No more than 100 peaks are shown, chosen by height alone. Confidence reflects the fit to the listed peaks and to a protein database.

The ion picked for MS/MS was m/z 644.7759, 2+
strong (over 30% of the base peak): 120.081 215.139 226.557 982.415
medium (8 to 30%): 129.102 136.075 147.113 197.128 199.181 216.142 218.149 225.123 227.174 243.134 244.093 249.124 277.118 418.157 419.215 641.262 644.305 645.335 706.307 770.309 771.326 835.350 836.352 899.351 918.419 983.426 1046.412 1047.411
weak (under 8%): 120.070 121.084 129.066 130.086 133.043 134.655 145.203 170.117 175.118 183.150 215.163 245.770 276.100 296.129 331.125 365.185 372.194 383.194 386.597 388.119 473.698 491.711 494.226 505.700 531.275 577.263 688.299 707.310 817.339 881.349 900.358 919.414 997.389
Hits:
  EIFEEM[+15.9949]EM[+15.9949]AK, almost certain
PTMs: oxidation on M6 and oxidation on M8
Molecular formula: C54H85N11O21S2
Calculated mass: 1287.5363 Da
Explained intensity: 61%
Backbone bonds with an ion: 8 of 9
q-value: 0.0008
Observed mass: 1287.537 Da
Peaks accounted for: 120.081 imm F, 121.084 imm F iso1, 129.102 y1-H2O, 130.086 y1-NH3, 147.113 y1, 215.139 a2, 216.142 a2 iso1, 218.149 y2, 225.123 b2-H2O, 243.134 b2, 249.124 FE-CO internal, 277.118 FE internal, 365.185 y3, 372.194 b3-H2O, 494.226 y4, 577.263 y5-CH4SO, 641.262 y5, 706.307 y6-CH4SO, 707.310 y6-CH4SO iso1, 770.309 y6, 835.350 y7-CH4SO, 836.352 y7-CH4SO iso1, 881.349 y7-H2O, 899.351 y7, 900.358 y7 iso1, 982.415 y8-CH4SO, 983.426 y8-CH4SO iso1, 1046.412 y8, 1047.411 y8 iso1

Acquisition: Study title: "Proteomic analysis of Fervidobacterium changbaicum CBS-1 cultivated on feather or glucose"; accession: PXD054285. Sample from Fervidobacterium changbaicum. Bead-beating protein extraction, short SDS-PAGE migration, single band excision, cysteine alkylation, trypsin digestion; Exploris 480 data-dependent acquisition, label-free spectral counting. Proteins were proteolysed with trypsin. The experiment used Orbitrap Exploris 480 as its mass spectrometer.